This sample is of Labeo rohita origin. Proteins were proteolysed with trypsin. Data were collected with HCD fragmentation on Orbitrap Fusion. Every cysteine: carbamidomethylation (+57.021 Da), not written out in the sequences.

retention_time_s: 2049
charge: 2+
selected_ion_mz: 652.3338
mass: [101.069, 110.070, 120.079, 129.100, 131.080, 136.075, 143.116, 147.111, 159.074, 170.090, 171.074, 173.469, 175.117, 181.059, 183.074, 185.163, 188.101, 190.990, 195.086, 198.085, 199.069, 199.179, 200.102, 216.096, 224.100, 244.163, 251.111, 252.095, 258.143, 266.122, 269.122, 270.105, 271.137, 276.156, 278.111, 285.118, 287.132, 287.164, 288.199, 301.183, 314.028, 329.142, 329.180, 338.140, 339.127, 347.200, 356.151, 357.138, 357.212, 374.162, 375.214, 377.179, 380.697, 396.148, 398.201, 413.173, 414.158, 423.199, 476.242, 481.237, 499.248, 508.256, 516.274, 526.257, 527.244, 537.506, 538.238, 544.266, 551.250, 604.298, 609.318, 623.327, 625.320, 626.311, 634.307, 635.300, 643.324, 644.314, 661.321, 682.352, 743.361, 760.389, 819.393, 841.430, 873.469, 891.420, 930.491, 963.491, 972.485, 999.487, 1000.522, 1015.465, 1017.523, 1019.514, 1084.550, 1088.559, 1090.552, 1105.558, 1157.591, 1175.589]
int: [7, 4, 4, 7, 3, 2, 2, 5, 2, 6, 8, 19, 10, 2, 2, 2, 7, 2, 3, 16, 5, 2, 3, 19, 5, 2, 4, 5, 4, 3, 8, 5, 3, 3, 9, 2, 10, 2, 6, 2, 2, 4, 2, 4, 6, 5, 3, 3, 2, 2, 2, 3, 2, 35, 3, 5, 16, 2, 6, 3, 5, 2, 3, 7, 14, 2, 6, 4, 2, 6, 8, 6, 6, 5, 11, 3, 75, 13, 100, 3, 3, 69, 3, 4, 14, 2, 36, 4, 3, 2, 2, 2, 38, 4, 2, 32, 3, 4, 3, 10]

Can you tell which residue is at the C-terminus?
Residue: arginine (R).

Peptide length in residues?
Residue count: 13.

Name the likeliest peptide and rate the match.
QSASGLVGQETAR, probability 99%

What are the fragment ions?
101.07 a(1); 131.08 internal-SA-CO; 159.07 internal-SA; 175.12 y(1); 188.10 a(2); 198.09 b(2)-H2O; 199.07 b(2)-NH3; 216.10 b(2); 258.14 internal-SGL; 269.12 b(3)-H2O; 270.11 b(3)-NH3; 287.13 b(3); 329.18 internal-ASGL; 347.20 y(3); 356.15 b(4)-H2O; 357.14 b(4)-NH3; 357.21 internal-SGLV; 374.16 b(4); 380.70 y(7) 2+; 413.17 b(5)-H2O; 414.16 b(5)-NH3; 476.24 y(4); 516.27 a(6); 526.26 b(6)-H2O; 527.24 b(6)-NH3; 544.27 b(6); 604.30 y(5); 625.32 b(7)-H2O; 626.31 b(7)-NH3; 643.32 precursor-H2O 2+; 661.32 y(6); 743.36 y(7)-NH3; 760.39 y(7); 873.47 y(8); 930.49 y(9); 1017.52 y(10); 1088.56 y(11); 1175.59 y(12)

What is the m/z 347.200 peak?
The peak at m/z 347.200 is assigned to y(3), which represents the last 3 residues (TAR), charge 1+.